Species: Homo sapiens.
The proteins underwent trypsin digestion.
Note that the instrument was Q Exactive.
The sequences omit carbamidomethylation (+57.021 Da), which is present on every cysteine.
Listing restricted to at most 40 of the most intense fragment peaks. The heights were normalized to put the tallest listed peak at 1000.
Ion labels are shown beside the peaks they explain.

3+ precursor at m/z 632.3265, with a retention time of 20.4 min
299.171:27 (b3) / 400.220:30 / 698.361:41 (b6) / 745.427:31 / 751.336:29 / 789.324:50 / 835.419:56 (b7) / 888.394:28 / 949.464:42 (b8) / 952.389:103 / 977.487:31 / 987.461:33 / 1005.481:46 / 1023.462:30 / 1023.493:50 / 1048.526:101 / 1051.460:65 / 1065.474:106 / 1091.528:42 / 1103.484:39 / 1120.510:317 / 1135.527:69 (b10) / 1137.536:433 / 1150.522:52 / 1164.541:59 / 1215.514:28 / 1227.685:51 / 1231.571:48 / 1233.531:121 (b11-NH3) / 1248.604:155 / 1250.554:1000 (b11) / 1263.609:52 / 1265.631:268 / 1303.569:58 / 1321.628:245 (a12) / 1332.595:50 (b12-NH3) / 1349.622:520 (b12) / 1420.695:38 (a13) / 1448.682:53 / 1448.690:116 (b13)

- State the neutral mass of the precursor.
  From (m/z − 1.00728) × 3 we get 1893.958 Da.

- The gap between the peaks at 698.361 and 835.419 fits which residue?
  Here the gap is 137.058, a match for histidine (H) with its residue mass of 137.059.

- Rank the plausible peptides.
  NALYHVHNGEDVVLLTT (secure)

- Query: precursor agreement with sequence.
  The expected m/z is 632.3268, making the error -0.4 ppm.

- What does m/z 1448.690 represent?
  m/z 1448.690 is due to b13, that is, the first 13 residues (NALYHVHNGEDVV), charge 1+.

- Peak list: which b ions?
  b3, b6, b7, b8, b10, b11, b12 and b13.

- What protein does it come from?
  Exostosin-1 (EXT1, Q16394), residues 281 to 297.